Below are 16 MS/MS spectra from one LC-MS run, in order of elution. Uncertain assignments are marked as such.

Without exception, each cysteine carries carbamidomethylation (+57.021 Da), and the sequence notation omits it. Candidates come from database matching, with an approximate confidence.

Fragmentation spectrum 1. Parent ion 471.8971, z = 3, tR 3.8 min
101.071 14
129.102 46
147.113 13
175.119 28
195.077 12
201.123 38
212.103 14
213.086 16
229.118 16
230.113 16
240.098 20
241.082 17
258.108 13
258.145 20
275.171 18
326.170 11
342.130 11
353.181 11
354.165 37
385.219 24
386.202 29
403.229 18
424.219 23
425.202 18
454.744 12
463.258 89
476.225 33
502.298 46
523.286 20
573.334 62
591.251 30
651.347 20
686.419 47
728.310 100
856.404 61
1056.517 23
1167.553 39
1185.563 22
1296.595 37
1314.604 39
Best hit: VEETVKHDWDR (confidence 99%)
PTMs: none | Calculated mass: 1412.6684 Da | Mass error: +0.7 ppm | Explained intensity: 40% | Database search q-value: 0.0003
Matched peaks: y5 = 728.310 | y6 = 856.404 | y10 = 1314.604 | y9-18 = 1167.553 | a2 = 201.123 | y10-18 = 1296.595 | y3 = 476.225 | y4 = 591.251 | y1 = 175.119 | y8 = 1056.517 | y9 = 1185.563 | b2 = 229.118

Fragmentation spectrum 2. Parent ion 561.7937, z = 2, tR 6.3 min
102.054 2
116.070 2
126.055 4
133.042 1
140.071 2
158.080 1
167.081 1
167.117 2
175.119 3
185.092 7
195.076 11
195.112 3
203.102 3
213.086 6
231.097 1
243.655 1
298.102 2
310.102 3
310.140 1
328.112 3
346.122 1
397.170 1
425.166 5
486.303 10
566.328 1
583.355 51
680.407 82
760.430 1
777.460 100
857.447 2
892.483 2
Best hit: ETDPPPPLTR (confidence 99%)
PTMs: none | Calculated mass: 1121.5717 Da | Mass error: +1.0 ppm | Explained intensity: 88% | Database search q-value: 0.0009
Matched peaks: y7 = 777.460 | y6 = 680.407 | y5 = 583.355 | y4 = 486.303 | b2-18 = 213.086 | b4-18 = 425.166 | int. PP = 195.112 | a2 = 203.102 | b3-18 = 328.112 | y1 = 175.119 | y8 = 892.483 | a1 = 102.054 | int. PP-28 = 167.117 | b2 = 231.097 | y5-17 = 566.328 | int. DPP = 310.140 | y7-17 = 760.430 | b3 = 346.122

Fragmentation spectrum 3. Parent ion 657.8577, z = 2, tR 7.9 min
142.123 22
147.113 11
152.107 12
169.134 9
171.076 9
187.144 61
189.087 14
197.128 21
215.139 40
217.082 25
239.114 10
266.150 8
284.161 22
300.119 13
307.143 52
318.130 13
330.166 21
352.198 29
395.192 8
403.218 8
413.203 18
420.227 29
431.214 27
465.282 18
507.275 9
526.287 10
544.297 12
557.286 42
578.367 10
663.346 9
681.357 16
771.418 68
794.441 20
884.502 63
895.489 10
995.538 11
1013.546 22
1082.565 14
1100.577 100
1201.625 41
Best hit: LTSELITHICK (confidence 99%)
PTMs: only the fixed ones | Calculated mass: 1313.7013 Da | Mass error: -0.4 ppm | Explained intensity: 88% | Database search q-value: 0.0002
Matched peaks: y9 = 1100.577 | y6 = 771.418 | y7 = 884.502 | a2 = 187.144 | y2 = 307.143 | y4 = 557.286 | y10 = 1201.625 | b2 = 215.139 | y3 = 420.227 | int. ITH = 352.198 | b4 = 431.214 | int. SE = 217.082 | y8 = 1013.546 | b3-18 = 284.161 | b2-18 = 197.128 | int. SEL = 330.166 | int. LITH = 465.282 | b4-18 = 413.203 | int. TS = 189.087 | y9-18 = 1082.565 | int. TSE-18 = 300.119 | int. TSE = 318.130 | b5 = 544.297 | y1 = 147.113 | y8-18 = 995.538 | int. TH = 239.114 | b8 = 895.489 | b5-18 = 526.287 | y8^2 = 507.275 | int. TS-18 = 171.076 | a4 = 403.218

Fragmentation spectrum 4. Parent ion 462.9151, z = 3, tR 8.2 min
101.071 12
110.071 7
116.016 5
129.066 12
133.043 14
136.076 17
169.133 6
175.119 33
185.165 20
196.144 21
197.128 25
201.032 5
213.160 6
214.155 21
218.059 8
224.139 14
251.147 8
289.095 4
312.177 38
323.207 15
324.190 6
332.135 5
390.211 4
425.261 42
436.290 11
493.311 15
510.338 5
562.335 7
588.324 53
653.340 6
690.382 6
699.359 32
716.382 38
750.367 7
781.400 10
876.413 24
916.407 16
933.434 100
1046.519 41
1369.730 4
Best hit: QIVLGCQYLHR (confidence 99%)
PTMs: only the fixed ones | Calculated mass: 1385.7238 Da | Mass error: -0.2 ppm | Explained intensity: 84% | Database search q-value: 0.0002
Matched peaks: y7 = 933.434 | y4 = 588.324 | y3 = 425.261 | y8 = 1046.519 | y2 = 312.177 | y5 = 716.382 | y1 = 175.119 | y5-17 = 699.359 | y6 = 876.413 | a2 = 214.155 | int. IV-28 = 185.165 | imm. Y = 136.076 | y7-17 = 916.407 | b5-18 = 493.311 | b3-18 = 323.207 | b2-18 = 224.139 | imm. C(cam) = 133.043 | a1 = 101.071 | b4-18 = 436.290 | b7-18 = 781.400 | int. LH = 251.147 | int. GC = 218.059 | imm. H = 110.071 | int. IV = 213.160 | b3-17 = 324.190 | b6-18 = 653.340 | int. CQ = 289.095

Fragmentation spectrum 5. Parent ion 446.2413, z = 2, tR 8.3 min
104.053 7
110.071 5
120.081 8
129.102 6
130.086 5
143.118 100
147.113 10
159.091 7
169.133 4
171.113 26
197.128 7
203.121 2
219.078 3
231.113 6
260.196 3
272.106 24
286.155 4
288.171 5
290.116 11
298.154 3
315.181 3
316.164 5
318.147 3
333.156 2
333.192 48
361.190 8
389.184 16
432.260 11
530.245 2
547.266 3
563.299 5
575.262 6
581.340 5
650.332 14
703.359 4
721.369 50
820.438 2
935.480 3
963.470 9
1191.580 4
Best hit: AVASMVWK (confidence 99%)
PTMs: none | Calculated mass: 890.4684 Da | Mass error: -0.4 ppm | Explained intensity: 83% | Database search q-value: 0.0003
Matched peaks: a2 = 143.118 | y6 = 721.369 | y2 = 333.192 | b2 = 171.113 | int. ASM-18 = 272.106 | int. VASM = 389.184 | y5 = 650.332 | int. ASM = 290.116 | y3 = 432.260 | y1 = 147.113 | y6^2 = 361.190 | imm. W = 159.091 | imm. M = 104.053 | y1-18 = 129.102 | y4 = 563.299 | y1-17 = 130.086 | y2-17 = 316.164 | y6-18 = 703.359 | int. VW = 286.155 | y2-18 = 315.181 | int. SMV = 318.147 | int. SM = 219.078 | y7 = 820.438

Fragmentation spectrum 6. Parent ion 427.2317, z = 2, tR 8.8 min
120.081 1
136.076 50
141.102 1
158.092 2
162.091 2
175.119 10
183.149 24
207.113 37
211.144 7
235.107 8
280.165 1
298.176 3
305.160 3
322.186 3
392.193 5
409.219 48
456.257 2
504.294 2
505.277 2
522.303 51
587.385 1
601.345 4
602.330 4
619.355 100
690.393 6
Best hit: YAPLSFR (confidence 99%)
PTMs: none | Calculated mass: 852.4494 Da | Mass error: -0.6 ppm | Explained intensity: 98% | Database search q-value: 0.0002
Matched peaks: y5 = 619.355 | y4 = 522.303 | imm. Y = 136.076 | y3 = 409.219 | a2 = 207.113 | int. PL-28 = 183.149 | y1 = 175.119 | b2 = 235.107 | int. PL = 211.144 | y6 = 690.393 | y3-17 = 392.193 | y5-17 = 602.330 | y5-18 = 601.345 | int. PLS = 298.176 | y2 = 322.186 | y2-17 = 305.160 | y1-17 = 158.092 | y4-17 = 505.277 | y4-18 = 504.294 | int. PLS-18 = 280.165 | imm. F = 120.081

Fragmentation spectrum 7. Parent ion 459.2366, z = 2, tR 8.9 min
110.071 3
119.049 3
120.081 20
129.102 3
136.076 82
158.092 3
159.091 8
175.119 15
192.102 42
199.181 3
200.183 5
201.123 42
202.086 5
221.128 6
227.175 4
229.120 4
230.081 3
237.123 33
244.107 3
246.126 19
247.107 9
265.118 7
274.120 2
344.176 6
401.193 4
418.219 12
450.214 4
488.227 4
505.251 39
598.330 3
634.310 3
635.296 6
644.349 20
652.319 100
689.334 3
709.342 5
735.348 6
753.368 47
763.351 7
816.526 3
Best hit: CIPSVWR (confidence 55%)
Matched peaks: y5 = 644.349 | a2 = 246.126 | y1 = 175.119 | imm. W = 159.091 | y2-17 = 344.176 | y1-17 = 158.092 | b2 = 274.120
Another precursor seems to contribute: YTFSGWR, 2+, precursor 458.72. Ions: b2 = 265.118 | y3 = 418.219 | y4 = 505.251 | y5 = 652.319 | y6 = 753.368

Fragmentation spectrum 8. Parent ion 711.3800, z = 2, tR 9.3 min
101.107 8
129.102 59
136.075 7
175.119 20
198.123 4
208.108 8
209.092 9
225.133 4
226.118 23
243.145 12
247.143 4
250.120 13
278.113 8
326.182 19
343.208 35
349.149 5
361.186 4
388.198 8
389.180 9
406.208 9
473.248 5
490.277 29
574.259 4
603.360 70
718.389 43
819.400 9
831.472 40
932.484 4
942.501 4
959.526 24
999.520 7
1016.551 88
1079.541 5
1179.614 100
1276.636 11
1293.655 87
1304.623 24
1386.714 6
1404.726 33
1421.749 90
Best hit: KNYGQLDIFPAR (confidence 99%)
PTMs: none | Calculated mass: 1420.7463 Da | Mass error: -0.6 ppm | Explained intensity: 84% | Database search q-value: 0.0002
Matched peaks: y10 = 1179.614 | prec = 1421.749 | y9 = 1016.551 | y11 = 1293.655 | y5 = 603.360 | y6 = 718.389 | y7 = 831.472 | y3 = 343.208 | y4 = 490.277 | y8 = 959.526 | b2-17 = 226.118 | y1 = 175.119 | y3-17 = 326.182 | int. NY-28 = 250.120 | b2 = 243.145 | y11-17 = 1276.636 | b3 = 406.208 | b7 = 819.400 | b3-17 = 389.180 | a1 = 101.107 | int. NY = 278.113 | b3-18 = 388.198 | imm. Y = 136.075 | y9-17 = 999.520 | int. YGQ = 349.149 | b9 = 1079.541 | y4-17 = 473.248 | b2-18 = 225.133 | b5-17 = 574.259 | y8-17 = 942.501 | b8 = 932.484

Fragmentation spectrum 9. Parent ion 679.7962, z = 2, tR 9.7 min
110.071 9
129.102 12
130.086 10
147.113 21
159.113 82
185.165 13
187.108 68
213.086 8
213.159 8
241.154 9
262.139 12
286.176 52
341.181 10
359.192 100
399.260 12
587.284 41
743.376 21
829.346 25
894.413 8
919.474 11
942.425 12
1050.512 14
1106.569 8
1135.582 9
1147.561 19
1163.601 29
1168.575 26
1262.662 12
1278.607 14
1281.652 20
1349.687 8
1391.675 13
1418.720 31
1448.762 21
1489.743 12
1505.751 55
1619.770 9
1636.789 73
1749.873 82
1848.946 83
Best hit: TGEELGFDYGDR (confidence 60%)
Matched peaks: y7 = 829.346 | y8 = 942.425

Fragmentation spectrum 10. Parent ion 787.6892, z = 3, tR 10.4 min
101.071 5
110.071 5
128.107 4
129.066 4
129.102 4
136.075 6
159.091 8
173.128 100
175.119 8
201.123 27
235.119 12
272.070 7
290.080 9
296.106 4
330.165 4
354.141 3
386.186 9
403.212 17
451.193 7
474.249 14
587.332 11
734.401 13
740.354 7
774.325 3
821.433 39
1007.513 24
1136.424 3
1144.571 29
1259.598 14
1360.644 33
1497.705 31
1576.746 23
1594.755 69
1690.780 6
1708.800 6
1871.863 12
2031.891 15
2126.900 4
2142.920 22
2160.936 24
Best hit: TVECYNPHTDHWSFLAPMR (confidence 99%)
PTMs: only the fixed ones | Calculated mass: 2360.0467 Da | Mass error: -0.4 ppm | Explained intensity: 95% | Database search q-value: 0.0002
Matched peaks: a2 = 173.128 | y13 = 1594.755 | y7 = 821.433 | y11 = 1360.644 | y12 = 1497.705 | y9 = 1144.571 | b2 = 201.123 | y8 = 1007.513 | y17 = 2160.936 | y13-18 = 1576.746 | y17-18 = 2142.920 | y3 = 403.212 | y16 = 2031.891 | y4 = 474.249 | y10 = 1259.598 | y6 = 734.401 | int. PH = 235.119 | y15 = 1871.863 | y5 = 587.332 | y3-17 = 386.186 | int. EC = 290.080 | imm. W = 159.091 | y1 = 175.119 | int. EC-18 = 272.070 | y12-18^2 = 740.354 | int. PHTD = 451.193 | imm. Y = 136.075 | y14 = 1708.800 | y14-18 = 1690.780 | imm. H = 110.071 | b3 = 330.165 | int. HTD = 354.141

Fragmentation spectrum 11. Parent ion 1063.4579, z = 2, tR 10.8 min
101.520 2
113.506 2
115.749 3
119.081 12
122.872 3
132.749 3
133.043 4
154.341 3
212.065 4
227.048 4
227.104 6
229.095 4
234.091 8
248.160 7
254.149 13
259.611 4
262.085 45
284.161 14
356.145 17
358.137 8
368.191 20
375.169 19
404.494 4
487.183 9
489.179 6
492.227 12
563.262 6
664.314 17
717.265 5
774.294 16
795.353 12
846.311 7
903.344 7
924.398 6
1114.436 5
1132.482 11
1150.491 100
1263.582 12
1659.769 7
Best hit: TCIMNNEIPEEMTADETK (confidence 99%)
PTMs: only the fixed ones | Calculated mass: 2124.9014 Da | Mass error: -0.1 ppm | Explained intensity: 70% | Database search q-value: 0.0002
Matched peaks: y10 = 1150.491 | b2 = 262.085 | b3 = 375.169 | int. PEE = 356.145 | y6 = 664.314 | y11 = 1263.582 | y7 = 795.353 | y4 = 492.227 | y10-18 = 1132.482 | int. PEEM = 487.183 | a2 = 234.091 | int. NNE = 358.137 | y2 = 248.160 | b7-17 = 846.311 | int. PE = 227.104 | y5 = 563.262 | y8 = 924.398 | b6-17 = 717.265 | imm. C(cam) = 133.043

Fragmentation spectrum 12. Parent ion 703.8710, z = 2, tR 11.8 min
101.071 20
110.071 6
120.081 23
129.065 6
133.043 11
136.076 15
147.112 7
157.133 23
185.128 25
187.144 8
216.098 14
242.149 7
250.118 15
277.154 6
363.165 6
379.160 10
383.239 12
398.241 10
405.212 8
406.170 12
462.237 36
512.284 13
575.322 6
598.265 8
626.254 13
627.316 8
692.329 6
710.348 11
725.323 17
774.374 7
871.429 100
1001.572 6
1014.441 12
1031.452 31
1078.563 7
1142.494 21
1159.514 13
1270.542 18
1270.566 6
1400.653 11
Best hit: NYQLELALPAM(ox)K (confidence 90%)
PTMs: oxidation on M11 | Calculated mass: 1405.7275 Da | Mass error: -0.1 ppm | Explained intensity: 21% | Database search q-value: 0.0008
Matched peaks: y4 = 462.237 | imm. Q = 101.071 | imm. Y = 136.076 | a2 = 250.118 | b3 = 406.170 | y4-64 = 398.241 | y1 = 147.112 | y9 = 1001.572 | y5 = 575.322

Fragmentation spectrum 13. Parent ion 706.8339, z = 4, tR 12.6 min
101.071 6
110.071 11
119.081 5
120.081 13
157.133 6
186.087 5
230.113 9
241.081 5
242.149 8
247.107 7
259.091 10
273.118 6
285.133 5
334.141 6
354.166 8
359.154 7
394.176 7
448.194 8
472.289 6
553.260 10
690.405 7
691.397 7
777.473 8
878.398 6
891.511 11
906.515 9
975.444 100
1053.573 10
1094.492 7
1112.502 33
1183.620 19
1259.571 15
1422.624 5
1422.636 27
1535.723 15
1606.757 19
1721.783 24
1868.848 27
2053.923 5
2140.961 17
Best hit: EELQALSGQFDAIYFHPSTFHCAR (confidence 99%)
PTMs: only the fixed ones | Calculated mass: 2823.3075 Da | Mass error: -0.4 ppm | Explained intensity: 76% | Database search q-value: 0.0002
Matched peaks: y8 = 975.444 | y9 = 1112.502 | y11 = 1422.636 | y15 = 1868.848 | y14 = 1721.783 | y13 = 1606.757 | y18 = 2140.961 | y10 = 1259.571 | y12 = 1535.723 | imm. F = 120.081 | imm. H = 110.071 | b5-18 = 553.260 | b2 = 259.091 | int. LQ = 242.149 | b3-18 = 354.166 | int. YFH = 448.194 | y9-18 = 1094.492 | imm. Q = 101.071 | y7 = 878.398 | int. FDA = 334.141 | int. SGQ = 273.118 | y17 = 2053.923 | int. GQ = 186.087 | int. FH = 285.133 | b2-18 = 241.081

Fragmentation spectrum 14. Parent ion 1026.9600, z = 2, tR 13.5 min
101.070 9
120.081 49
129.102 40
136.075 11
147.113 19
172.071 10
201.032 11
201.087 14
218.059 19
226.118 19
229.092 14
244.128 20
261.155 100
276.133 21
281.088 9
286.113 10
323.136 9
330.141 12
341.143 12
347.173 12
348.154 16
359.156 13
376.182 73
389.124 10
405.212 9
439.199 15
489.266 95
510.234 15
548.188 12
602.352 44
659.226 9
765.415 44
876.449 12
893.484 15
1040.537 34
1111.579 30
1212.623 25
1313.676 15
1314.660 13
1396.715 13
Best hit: GCNGGFM(ox)TTAFQYIIDNK (confidence 99%)
PTMs: oxidation on M7 | Calculated mass: 2051.9081 Da | Mass error: -1.3 ppm | Explained intensity: 83% | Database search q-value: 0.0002
Matched peaks: y2 = 261.155 | y4 = 489.266 | y3 = 376.182 | imm. F = 120.081 | y6 = 765.415 | y5 = 602.352 | y1-18 = 129.102 | y8 = 1040.537 | y9 = 1111.579 | y10 = 1212.623 | int. FQ = 276.133 | y2-17 = 244.128 | b2 = 218.059 | y1 = 147.113 | int. FQY = 439.199 | int. AFQY = 510.234 | y11 = 1313.676 | int. NGG = 229.092 | y3-17 = 359.156 | y12-64 = 1396.715 | int. AFQ = 347.173 | y7-17 = 876.449 | imm. Y = 136.075 | b4 = 389.124 | int. NG = 172.071 | int. QYI = 405.212 | imm. Q = 101.070

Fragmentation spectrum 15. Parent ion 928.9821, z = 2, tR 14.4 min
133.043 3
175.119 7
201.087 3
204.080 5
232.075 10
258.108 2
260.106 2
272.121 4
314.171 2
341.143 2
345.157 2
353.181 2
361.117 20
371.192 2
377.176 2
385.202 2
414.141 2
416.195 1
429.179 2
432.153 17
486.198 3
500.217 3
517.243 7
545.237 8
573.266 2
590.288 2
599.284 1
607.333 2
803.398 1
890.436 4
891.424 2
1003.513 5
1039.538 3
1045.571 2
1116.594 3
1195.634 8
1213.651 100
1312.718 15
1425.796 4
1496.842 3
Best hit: CAEALVPLLSNVNVSDR (confidence 99%)
PTMs: only the fixed ones | Calculated mass: 1855.9462 Da | Mass error: +1.9 ppm | Explained intensity: 89% | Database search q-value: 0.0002
Matched peaks: y11 = 1213.651 | b3 = 361.117 | b4 = 432.153 | y12 = 1312.718 | b2 = 232.075 | y11-18 = 1195.634 | b5 = 545.237 | y1 = 175.119 | a5 = 517.243 | y9 = 1003.513 | a2 = 204.080 | y8 = 890.436 | int. AEA = 272.121 | y13 = 1425.796 | int. AE = 201.087 | a1 = 133.043 | y10 = 1116.594 | y14 = 1496.842 | int. EAL = 314.171 | y11^2 = 607.333 | b4-18 = 414.141 | y5-17 = 573.266 | y3 = 377.176 | y5 = 590.288 | y7 = 803.398

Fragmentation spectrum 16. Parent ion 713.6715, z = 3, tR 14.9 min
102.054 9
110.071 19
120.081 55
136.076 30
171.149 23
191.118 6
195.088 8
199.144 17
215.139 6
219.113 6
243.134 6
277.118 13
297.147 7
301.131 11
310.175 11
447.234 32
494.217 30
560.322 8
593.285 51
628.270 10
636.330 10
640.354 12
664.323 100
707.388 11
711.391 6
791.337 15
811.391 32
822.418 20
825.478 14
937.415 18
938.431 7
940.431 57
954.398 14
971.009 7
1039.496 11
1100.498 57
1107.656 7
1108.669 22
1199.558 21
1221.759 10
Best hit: EPRVEEAEVSHQRCQER (confidence 60%)
Matched peaks: b8 = 940.431 | y8 = 1100.498 | b7 = 811.391 | y9 = 1199.558 | imm. H = 110.071 | b9 = 1039.496 | a1 = 102.054

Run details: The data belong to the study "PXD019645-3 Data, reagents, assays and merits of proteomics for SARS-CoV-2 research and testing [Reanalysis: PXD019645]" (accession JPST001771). The proteins had been digested by trypsin. MS instrument: Orbitrap Fusion Lumos.